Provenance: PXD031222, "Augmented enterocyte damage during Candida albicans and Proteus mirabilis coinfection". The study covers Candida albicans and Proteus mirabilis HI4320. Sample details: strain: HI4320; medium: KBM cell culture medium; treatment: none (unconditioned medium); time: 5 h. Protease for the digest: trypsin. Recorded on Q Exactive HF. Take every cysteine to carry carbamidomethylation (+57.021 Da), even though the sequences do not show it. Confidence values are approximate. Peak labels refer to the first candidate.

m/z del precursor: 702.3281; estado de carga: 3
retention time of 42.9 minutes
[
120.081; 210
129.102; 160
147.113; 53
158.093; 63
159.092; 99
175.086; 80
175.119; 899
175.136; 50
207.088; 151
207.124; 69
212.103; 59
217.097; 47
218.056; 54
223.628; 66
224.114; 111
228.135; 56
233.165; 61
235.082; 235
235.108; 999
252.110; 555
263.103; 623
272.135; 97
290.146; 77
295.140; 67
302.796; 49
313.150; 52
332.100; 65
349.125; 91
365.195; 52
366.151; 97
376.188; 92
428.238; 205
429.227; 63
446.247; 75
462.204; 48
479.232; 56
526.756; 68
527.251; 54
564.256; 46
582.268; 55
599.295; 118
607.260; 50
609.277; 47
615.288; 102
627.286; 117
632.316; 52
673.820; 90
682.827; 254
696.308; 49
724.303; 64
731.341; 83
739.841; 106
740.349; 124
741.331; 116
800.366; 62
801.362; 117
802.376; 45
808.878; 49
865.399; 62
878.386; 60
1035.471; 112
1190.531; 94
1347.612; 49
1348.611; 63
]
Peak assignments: 175.119 (y1), 290.146 (y2), 446.247 (y3), 223.628 (y3(2+)), 632.316 (y5), 526.756 (y8(2+)), 682.827 (y11(2+)), 739.841 (y12(2+)), 865.399 (y14(2+)), 263.103 (b2), 376.188 (b3), 627.286 (b5), 741.331 (b6), 158.093 (y1-NH3), 272.135 (y2-H2O), 428.238 (y3-H2O), 429.227 (y3-NH3), 615.288 (y5-NH3), 801.362 (y6-NH3), 1347.612 (y11-NH3), 673.820 (y11-H2O(2+)), 731.341 (y12-NH3(2+)), 609.277 (b5-H2O), 724.303 (b6-NH3), 1035.471 (b9-H2O), 235.108 (a2), 599.295 (a5), 212.103 (internal-NP), 224.114 (internal-NH-CO), 228.135 (internal-LN), 252.110 (internal-NH), 295.140 (internal-NPT-H2O), 313.150 (internal-NPT), 365.195 (internal-LNH), 366.151 (internal-NHN), 607.260 (internal-PHWAD), 120.081 (Imm-F), 159.092 (Imm-W), 740.349 (y12(2+) 13C), 1348.611 (y11-NH3 13C)
Peptide: DFLNHNPTNPHWADRDR
Certainty: confident, 99%
Also possible: n/a
Modified residues: none | Theoretical neutral mass: 2103.9623 Da | Precursor mass error: +0.1 ppm | Share of listed intensity explained: 78% | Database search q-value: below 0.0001 | Protein: Transketolase (tktA, B4EUH6) | Order not shown by the fragments: D1-F2, N4-H5, P7-N9, P10-W12, A13-D14